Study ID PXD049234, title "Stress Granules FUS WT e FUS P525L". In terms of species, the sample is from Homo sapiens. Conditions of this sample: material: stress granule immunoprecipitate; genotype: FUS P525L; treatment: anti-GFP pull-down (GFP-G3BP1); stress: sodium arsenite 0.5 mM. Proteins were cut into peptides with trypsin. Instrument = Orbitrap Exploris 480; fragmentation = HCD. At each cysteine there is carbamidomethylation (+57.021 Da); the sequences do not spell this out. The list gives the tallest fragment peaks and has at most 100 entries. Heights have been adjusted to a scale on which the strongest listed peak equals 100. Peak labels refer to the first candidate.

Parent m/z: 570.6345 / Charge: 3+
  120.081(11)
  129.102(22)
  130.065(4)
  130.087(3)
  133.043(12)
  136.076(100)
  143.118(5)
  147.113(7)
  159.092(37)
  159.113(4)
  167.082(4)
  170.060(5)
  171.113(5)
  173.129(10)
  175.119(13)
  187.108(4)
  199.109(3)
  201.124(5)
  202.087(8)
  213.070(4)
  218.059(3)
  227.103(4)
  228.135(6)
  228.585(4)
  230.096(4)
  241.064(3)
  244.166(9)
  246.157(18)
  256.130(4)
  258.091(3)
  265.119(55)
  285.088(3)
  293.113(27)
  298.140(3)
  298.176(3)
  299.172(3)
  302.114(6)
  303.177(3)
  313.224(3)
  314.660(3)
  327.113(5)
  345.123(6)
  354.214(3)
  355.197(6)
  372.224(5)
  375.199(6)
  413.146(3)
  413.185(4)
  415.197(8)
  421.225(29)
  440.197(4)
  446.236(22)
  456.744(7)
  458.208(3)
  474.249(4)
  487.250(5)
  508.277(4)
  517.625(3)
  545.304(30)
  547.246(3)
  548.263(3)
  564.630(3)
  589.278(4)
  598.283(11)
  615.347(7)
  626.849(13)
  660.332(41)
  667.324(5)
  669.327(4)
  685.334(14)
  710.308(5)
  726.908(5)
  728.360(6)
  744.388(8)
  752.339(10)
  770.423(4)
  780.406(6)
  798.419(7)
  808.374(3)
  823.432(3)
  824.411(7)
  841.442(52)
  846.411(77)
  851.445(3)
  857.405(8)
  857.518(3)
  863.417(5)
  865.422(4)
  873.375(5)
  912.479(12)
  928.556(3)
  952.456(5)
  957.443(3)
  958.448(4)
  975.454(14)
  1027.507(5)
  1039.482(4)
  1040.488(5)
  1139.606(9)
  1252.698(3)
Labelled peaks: {"147.113": "y1", "244.166": "y2", "372.224": "y3", "487.250": "y4", "615.347": "y5", "744.388": "y6", "841.442": "y7", "421.225": "y7^2+", "912.479": "y8", "456.744": "y8^2+", "1139.606": "y11", "1252.698": "y12", "626.849": "y12^2+", "726.908": "y14^2+", "258.091": "b2", "345.123": "b3", "458.208": "b4", "685.334": "b7", "798.419": "b8", "129.102": "y1-H2O", "130.087": "y1-NH3", "354.214": "y3-H2O", "355.197": "y3-NH3", "299.172": "y5-H2O^2+", "823.432": "y7-H2O", "824.411": "y7-NH3", "327.113": "b3-H2O", "440.197": "b4-H2O", "667.324": "b7-H2O", "780.406": "b8-H2O", "851.445": "b9-H2O", "133.043": "a1", "230.096": "a2", "770.423": "a8", "564.630": "parent-H2O^3+", "228.135": "int. LGG", "298.140": "int. APE", "298.176": "int. PSI", "598.283": "int. PEKDQ"}
Top hit: CPSILGGLAPEKDQPK
Confidence: 99%
Calculated mass: 1708.8818 Da; Mass error: -0.1 ppm; Backbone bonds with an ion: 13 of 15; From protein: CCR4-NOT transcription complex subunit 1 (CNOT1, A5YKK6); Taxon: Homo sapiens; Residues whose order the peaks leave open: C1-P2
Further peaks fit a co-eluting peptide: YEWDVAEAR/2 at m/z 569.76, with y1 175.119, y2 246.157, b2 293.113, y3 375.199, y4 446.236, y5 545.304, y6 660.332, y7 846.411, y8 975.454